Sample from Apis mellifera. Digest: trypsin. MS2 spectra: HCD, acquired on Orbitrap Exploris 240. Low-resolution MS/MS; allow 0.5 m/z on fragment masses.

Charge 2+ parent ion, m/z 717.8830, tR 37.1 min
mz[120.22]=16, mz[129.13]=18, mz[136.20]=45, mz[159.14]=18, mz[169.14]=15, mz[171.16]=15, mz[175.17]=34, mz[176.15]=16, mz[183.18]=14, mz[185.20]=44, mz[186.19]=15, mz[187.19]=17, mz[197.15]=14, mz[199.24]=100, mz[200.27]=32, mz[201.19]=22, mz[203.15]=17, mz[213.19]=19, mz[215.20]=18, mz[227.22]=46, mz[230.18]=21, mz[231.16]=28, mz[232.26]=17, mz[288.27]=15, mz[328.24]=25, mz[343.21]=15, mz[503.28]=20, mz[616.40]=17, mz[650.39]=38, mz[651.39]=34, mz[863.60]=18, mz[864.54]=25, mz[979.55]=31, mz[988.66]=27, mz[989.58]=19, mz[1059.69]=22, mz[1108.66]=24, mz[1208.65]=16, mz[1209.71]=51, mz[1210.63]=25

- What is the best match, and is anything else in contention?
  ILTEDNVFTNLR, 99%

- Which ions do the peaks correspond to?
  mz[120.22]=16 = imm. F, mz[129.13]=18 = ?, mz[136.20]=45 = ?, mz[159.14]=18 = ?, mz[169.14]=15 = ?, mz[171.16]=15 = ?, mz[175.17]=34 = y1, mz[176.15]=16 = ?, mz[183.18]=14 = ?, mz[185.20]=44 = ?, mz[186.19]=15 = ?, mz[187.19]=17 = ?, mz[197.15]=14 = ?, mz[199.24]=100 = a2, mz[200.27]=32 = ?, mz[201.19]=22 = ?, mz[203.15]=17 = ?, mz[213.19]=19 = ?, mz[215.20]=18 = ?, mz[227.22]=46 = b2, mz[230.18]=21 = ?, mz[231.16]=28 = ?, mz[232.26]=17 = ?, mz[288.27]=15 = y2, mz[328.24]=25 = b3, mz[343.21]=15 = ?, mz[503.28]=20 = y4, mz[616.40]=17 = ?, mz[650.39]=38 = y5, mz[651.39]=34 = ?, mz[863.60]=18 = y7, mz[864.54]=25 = ?, mz[979.55]=31 = ?, mz[988.66]=27 = ?, mz[989.58]=19 = ?, mz[1059.69]=22 = ?, mz[1108.66]=24 = ?, mz[1208.65]=16 = y10, mz[1209.71]=51 = ?, mz[1210.63]=25 = ?